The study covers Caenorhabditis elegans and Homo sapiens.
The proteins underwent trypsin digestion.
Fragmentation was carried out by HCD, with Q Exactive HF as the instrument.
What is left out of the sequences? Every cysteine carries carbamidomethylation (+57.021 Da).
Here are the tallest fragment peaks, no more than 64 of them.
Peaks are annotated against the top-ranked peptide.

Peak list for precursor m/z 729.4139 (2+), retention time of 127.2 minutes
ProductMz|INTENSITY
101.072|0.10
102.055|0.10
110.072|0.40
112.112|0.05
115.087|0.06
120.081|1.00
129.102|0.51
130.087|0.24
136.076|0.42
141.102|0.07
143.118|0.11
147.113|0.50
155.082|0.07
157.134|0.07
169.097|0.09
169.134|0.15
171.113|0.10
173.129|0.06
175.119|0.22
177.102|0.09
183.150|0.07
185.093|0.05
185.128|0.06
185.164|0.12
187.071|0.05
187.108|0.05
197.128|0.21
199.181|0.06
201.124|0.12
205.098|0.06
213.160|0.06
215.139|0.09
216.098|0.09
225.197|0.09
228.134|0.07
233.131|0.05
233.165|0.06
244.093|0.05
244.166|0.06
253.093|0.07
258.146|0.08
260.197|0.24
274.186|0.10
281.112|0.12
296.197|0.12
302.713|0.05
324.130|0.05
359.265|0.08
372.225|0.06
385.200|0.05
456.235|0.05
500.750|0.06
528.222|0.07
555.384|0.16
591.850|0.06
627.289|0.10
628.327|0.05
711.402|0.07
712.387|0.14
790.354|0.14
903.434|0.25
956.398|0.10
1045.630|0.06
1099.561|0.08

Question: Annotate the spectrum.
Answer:
y_1 +K: 147.113
y_2 +I: 260.197
y_3 +V: 359.265
y_5 +PV: 555.384
y_9: 1045.630
y_10^2 +H: 591.850
b_2 +GF: 205.098
b_5 +AHD: 528.222
b_6 +V: 627.289
b_7 +Y: 790.354
b_8 +I: 903.434
b_9^2 +P: 500.750
b_10 +V: 1099.561
y_1-H2O: 129.102
y_1-NH3: 130.087
a_2: 177.102
int PV-CO: 169.134
int VI-CO: 185.164
int PV: 197.128
int VI: 213.160
int HD: 253.093
int PVV: 296.197
int AHD: 324.130
H immonium: 110.072
F immonium: 120.081
Y immonium: 136.076

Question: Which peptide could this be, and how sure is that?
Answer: GFAHDVYIPVVIK
Assignment confidence: near certain, 99%

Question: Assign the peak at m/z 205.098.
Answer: mz=205.098; ion=b_2; description=the first 2 residues (GF), charge 1+

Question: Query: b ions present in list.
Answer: b2, b5, b6, b7, b8, b9 and b10.

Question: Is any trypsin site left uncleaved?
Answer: None were missed.

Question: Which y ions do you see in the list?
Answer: y1, y2, y3, y5, y9 and y10.